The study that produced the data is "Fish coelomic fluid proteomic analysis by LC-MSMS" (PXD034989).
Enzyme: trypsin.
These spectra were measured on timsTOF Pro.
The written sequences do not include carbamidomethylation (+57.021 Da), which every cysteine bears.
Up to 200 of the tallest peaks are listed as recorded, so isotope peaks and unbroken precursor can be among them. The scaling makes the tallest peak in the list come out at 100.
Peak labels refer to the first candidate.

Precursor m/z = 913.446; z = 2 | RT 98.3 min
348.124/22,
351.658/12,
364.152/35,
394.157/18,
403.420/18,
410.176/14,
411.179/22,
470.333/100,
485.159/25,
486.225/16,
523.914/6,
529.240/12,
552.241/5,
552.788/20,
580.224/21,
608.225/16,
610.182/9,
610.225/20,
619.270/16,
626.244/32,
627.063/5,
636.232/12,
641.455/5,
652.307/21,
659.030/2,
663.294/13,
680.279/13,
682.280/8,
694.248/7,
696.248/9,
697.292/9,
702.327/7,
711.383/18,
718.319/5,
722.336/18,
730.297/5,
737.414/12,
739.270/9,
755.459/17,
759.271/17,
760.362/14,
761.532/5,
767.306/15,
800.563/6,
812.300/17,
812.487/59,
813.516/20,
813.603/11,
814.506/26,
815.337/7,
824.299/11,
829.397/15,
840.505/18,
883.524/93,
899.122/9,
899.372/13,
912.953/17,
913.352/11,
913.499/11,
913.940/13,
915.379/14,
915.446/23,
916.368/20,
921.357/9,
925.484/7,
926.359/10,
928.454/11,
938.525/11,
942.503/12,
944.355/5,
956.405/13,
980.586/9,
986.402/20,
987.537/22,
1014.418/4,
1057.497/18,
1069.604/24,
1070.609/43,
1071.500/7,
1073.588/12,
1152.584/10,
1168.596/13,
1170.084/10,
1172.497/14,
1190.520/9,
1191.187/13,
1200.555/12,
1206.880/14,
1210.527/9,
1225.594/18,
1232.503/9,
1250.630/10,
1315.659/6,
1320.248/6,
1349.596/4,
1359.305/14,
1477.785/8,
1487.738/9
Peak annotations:
ion	m/z
y4	470.333
y7 +DVA	755.459
y8 +G	812.487
y9 +A	883.524
y10 +W	1069.604
y12 +DM	1315.659
b3 +TDF	364.152
b5 +FD	626.244
b6-H2O	739.270
int. FDMW	580.224
Possible sequences: {"TDFFDMWAGDVAPLIK": 0.99}
Modifications: none
Molecular formula: C86H124N18O24S
Calculated mass: 1824.8757 Da
Explained intensity: 26%
Bonds covered: 8 of 15
Protein match: FAM3 metabolism regulating signaling molecule C (fam3c, A0A8C9YU17)
Residues: 122-137
Neutral mass: 1824.877 Da